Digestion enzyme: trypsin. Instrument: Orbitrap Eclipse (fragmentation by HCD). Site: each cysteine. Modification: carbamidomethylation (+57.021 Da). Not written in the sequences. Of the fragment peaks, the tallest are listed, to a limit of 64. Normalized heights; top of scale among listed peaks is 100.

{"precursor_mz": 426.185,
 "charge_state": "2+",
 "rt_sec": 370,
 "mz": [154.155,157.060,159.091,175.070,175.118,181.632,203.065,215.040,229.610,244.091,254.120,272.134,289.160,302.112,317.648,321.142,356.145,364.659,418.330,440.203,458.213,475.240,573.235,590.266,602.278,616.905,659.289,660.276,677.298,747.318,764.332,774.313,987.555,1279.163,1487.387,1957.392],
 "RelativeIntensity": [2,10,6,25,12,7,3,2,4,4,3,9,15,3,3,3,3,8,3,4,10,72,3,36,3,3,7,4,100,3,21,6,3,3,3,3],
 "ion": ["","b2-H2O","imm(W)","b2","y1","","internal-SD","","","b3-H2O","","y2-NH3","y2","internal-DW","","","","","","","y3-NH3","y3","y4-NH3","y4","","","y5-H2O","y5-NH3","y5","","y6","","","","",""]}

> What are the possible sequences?
SSSDWNR
Chance of being right: 99%
Other possibilities: none found

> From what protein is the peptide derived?
Probable circularly permuted 1,3-beta-glucanase YJL171C (TOH1, P46992), residues 103 to 109.